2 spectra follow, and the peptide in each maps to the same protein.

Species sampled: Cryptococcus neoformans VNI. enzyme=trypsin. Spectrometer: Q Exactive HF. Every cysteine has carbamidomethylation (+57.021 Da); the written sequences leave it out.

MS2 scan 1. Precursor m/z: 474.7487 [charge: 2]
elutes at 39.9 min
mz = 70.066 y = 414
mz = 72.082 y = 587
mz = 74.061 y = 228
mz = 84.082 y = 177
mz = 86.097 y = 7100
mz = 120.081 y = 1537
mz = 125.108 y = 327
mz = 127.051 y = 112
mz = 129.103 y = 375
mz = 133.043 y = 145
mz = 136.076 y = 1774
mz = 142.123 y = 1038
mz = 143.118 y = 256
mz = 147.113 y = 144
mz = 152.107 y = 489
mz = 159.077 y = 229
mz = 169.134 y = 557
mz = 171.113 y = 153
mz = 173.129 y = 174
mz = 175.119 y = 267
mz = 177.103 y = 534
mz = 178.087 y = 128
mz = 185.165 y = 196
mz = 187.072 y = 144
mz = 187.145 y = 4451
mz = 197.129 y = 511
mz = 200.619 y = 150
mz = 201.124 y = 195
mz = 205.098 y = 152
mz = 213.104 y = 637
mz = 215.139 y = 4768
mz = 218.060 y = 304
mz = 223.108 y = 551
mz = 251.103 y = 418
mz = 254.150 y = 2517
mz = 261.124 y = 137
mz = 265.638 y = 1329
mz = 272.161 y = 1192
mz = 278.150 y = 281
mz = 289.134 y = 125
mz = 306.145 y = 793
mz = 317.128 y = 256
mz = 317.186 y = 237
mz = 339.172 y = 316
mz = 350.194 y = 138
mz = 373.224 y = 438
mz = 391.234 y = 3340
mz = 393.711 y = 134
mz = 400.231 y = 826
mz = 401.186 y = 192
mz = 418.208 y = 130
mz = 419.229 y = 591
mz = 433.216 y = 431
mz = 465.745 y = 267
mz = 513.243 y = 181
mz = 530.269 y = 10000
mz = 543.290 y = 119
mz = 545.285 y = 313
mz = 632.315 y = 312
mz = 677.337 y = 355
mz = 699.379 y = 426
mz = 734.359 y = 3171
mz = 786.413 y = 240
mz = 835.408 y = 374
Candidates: {"LTGFPGNSR": 0.99}
Fragment ions: imm(P) at 70.066 | imm(T) at 74.061 | imm(L/I) at 86.097 | imm(F) at 120.081 | internal TG at 159.077 | y1 at 175.119 | internal GF-CO at 177.103 | a2 at 187.145 | b2-H2O at 197.129 | internal GF at 205.098 | b2 at 215.139 | b3-H2O at 254.150 | y5++ at 265.638 | b3 at 272.161 | internal TGF at 306.145 | y6++ at 339.172 | a4 at 391.234 | y8++ at 418.208 | b4 at 419.229 | y4 at 433.216 | prec-H2O++ at 465.745 | y5-NH3 at 513.243 | y5 at 530.269 | y6 at 677.337 | y7 at 734.359 | y8 at 835.408

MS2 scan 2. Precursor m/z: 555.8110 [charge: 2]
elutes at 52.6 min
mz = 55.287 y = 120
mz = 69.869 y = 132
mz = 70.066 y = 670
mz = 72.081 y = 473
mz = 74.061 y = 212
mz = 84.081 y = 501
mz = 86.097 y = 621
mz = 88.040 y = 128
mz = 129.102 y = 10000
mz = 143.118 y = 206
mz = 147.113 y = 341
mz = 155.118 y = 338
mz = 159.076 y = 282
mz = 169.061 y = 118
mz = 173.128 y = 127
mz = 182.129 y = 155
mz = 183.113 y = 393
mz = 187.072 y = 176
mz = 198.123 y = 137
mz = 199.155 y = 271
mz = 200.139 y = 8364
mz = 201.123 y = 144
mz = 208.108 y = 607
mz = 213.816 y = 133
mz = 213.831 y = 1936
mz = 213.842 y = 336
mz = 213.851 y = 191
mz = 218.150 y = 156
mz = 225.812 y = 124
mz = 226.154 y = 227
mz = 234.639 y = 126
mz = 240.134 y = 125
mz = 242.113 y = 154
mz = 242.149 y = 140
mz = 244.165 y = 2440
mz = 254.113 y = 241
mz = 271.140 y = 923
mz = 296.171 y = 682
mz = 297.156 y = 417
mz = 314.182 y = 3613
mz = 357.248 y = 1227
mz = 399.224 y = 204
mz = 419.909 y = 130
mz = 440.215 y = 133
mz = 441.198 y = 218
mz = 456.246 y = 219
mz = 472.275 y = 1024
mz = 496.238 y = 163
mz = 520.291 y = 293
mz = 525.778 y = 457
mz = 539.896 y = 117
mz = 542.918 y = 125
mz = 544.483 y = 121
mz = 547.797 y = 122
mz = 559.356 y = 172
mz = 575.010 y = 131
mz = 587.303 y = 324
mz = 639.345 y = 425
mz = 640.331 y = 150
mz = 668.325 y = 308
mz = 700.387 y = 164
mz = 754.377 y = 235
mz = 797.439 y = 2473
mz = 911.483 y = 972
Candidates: {"AKNPLDDLPK": 0.99}
Fragment ions: imm(P) at 70.066 | imm(K-NH3) at 84.081 | imm(L/I) at 86.097 | imm(D) at 88.040 | y1-H2O at 129.102 | y1 at 147.113 | b2-H2O at 182.129 | b2-NH3 at 183.113 | b2 at 200.139 | y2-H2O at 226.154 | y2 at 244.165 | b3-H2O at 296.171 | b3-NH3 at 297.156 | b3 at 314.182 | y3 at 357.248 | y7++ at 399.224 | internal NPLD at 440.215 | internal PLDD at 441.198 | y8++ at 456.246 | y4 at 472.275 | y9++ at 520.291 | y5 at 587.303 | b6 at 639.345 | y6 at 700.387 | b7 at 754.377 | y7 at 797.439 | y8 at 911.483

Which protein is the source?
Elongation factor 1-gamma (CNAG_00417, J9VLI9).

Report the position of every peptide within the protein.
LTGFPGNSR (5-13), AKNPLDDLPK (260-269).

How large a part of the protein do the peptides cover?
19/419 residues (5%).